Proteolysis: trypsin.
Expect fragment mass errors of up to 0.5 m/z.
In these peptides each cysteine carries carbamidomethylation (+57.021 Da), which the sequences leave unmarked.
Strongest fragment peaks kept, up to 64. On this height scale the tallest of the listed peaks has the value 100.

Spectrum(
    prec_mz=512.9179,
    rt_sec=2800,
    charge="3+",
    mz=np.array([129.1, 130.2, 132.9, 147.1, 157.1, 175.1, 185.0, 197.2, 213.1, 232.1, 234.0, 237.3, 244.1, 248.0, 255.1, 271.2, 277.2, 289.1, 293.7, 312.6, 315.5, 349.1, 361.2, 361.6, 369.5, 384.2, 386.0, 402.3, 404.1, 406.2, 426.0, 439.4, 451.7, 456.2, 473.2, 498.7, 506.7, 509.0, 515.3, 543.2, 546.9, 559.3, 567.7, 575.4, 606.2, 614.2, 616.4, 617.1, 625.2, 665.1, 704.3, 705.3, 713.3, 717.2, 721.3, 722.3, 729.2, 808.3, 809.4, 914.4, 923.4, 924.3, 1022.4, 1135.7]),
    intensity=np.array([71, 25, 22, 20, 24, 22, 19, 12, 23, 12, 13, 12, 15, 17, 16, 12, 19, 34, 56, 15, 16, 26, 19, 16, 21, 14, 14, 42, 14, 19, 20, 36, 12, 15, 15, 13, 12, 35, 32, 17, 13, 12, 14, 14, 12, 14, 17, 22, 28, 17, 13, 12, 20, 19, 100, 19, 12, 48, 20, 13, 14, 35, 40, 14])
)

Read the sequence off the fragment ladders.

The precursor appears at m/z 512.9179 with charge 3+; its neutral mass is 1535.732 Da.

y-ion series, C-terminus onward, starting at 19.018 (water plus a proton):
y1 147.1: +128.1 = K/Q
y2 248.0: +100.9 = T
y3 349.1: +101.1 = T
y4 509.0: +159.9 = C(+57.02)
y6 721.3: +212.3 = a gap (could be D + P, or L/I + V, in either order)
y7 808.3: +87.0 = S
y8 923.4: +115.1 = D
y9 1022.4: +99.0 = V
y10 1135.7: +113.3 = L/I
Difference between MH+ and the last y ion: 401.0 = residues left unassigned

b series, N-terminal end first, starting from the mass of a proton (1.007):
b(n) 402.3: +401.3 = residues left unassigned
b(n) 515.3: +113.0 = L/I
b(n) 614.2: +98.9 = V
b(n) 729.2: +115.0 = D

These singly charged ions give only part of the sequence: {401.3}LVDS{212.3}CTT(K/Q). Read L as L or I.

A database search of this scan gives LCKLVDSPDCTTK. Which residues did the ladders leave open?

LC[+57.0215]K accounts for the 401.3 gap (calc. 401.210).
PD accounts for the 212.3 gap (calc. 212.080).
Whole peptide: calculated 1535.732 Da, measured 1535.732.

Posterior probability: 99%
Peak labels: 147.1 = y1+ | 248.0 = y2+ | 349.1 = y3+ | 175.1 = y3++ | 509.0 = y4+ | 255.1 = y4++ | 312.6 = y5++ | 721.3 = y6+ | 361.2 = y6++ | 808.3 = y7+ | 923.4 = y8+ | 1022.4 = y9+ | 1135.7 = y10+ | 402.3 = b3+ | 515.3 = b4+ | 614.2 = b5+ | 729.2 = b6+ | 129.1 = y1-H2O+ | 606.2 = y5-H2O+ | 384.2 = b3-H2O+ | 722.3 = y6+ isotope | 809.4 = y7+ isotope